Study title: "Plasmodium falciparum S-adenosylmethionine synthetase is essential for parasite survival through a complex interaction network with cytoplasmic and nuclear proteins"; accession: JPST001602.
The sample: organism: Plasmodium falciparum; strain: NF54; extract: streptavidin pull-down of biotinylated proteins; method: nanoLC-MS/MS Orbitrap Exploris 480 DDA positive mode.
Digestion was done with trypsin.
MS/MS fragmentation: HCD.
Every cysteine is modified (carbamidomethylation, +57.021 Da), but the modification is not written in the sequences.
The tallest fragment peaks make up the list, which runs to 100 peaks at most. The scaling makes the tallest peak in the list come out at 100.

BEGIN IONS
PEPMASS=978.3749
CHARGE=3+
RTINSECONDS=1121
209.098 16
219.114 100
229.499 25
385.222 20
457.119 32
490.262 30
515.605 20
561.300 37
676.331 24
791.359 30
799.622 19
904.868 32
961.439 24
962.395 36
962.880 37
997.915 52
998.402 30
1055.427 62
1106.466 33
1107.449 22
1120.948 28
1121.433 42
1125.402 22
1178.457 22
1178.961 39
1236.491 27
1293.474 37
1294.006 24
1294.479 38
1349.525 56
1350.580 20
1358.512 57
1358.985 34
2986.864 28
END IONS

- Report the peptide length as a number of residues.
  Its length is 26 residues.

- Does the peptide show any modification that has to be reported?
  No modification to report.

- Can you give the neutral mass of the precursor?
  Neutral mass: 2932.103 Da; formula: (m/z − 1.00728) × 3.

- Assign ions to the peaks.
  b2 (219.114) | y19²⁺ (1055.427) | y18²⁺ (997.915) | y21²⁺ M+1 (1178.961) | y5 (561.300) | y23²⁺ (1293.474) | y17²⁺ (962.395) | y10 (1106.466) | y16²⁺ (904.868) | y7 (791.359) | y4 (490.262) | y20²⁺ (1120.948) | y6 (676.331) | y21²⁺ (1178.457) | y3-H2O (385.222)

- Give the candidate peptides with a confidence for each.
  AFEDDDMDADNTEDDKDEADDASQQK
Confidence: 99%